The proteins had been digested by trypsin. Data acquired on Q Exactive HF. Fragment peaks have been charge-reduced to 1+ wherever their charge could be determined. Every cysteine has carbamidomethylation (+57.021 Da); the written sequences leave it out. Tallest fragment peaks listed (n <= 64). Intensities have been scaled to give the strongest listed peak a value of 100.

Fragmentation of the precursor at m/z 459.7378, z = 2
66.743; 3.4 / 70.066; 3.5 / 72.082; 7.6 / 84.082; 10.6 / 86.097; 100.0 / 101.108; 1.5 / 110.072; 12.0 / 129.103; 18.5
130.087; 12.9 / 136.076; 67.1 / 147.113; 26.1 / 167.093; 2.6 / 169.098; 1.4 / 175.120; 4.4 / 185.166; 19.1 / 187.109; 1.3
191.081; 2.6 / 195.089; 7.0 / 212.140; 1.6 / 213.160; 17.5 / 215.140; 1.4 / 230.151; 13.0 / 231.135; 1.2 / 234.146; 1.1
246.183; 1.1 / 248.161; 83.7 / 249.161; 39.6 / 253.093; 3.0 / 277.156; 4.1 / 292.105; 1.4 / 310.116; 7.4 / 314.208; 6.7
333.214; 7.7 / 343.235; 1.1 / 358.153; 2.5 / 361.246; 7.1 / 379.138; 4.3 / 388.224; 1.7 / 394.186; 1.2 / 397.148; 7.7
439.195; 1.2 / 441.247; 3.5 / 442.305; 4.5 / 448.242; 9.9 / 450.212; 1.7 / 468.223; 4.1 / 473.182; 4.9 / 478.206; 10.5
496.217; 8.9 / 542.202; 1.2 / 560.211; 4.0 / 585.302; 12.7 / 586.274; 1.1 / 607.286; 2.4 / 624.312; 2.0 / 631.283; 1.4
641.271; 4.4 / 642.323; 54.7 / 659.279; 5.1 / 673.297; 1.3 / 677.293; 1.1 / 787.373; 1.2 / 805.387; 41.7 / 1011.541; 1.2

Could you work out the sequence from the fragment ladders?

The precursor appears at m/z 459.7378 with charge 2+; its neutral mass is 917.461 Da.

For the y series, read from the C-terminus and start from water plus a proton (19.018):
y1 147.113: +128.095 = K
y2 246.183: +99.070 = V
y3 333.214: +87.031 = S
y4 448.242: +115.028 = D
y5 585.302: +137.060 = H
y6 642.323: +57.021 = G
y7 805.387: +163.064 = Y
From the last y ion up to MH+: 113.08 = L/I

The b ions, taken from the N-terminus, build up from a proton (1.007):
b2 277.156: +276.149 = a gap that may be L/I + Y (this step gives no order)
b? 673.297: +396.141 = an unassigned stretch
From: last b ion; to: whole peptide (MH+ - H2O); difference: 227.16 = a gap that may be K + V (this step gives no order)

The peptide that matches is LYGHDSVK, with a calculated mass of 917.461 Da. The mass differences alone cannot distinguish L from I.

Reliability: 0.99
Peak labels:
147.11	y1
246.18	y2
333.21	y3
448.24	y4
585.30	y5
642.32	y6
805.39	y7
277.16	b2
673.30	b6
129.10	y1-H2O
130.09	y1-NH3
624.31	y6-H2O
787.37	y7-H2O
249.16	a2
167.09	internal GH-CO
169.10	internal SV-H2O
187.11	internal SV
195.09	internal GH
253.09	internal HD
310.12	internal GHD
358.15	internal YGH
397.15	internal GHDS
439.20	internal HDSV
473.18	internal YGHD
72.08	imm(V)
84.08	imm(K-NH3)
86.10	imm(L/I)
101.11	imm(K)
110.07	imm(H)
136.08	imm(Y)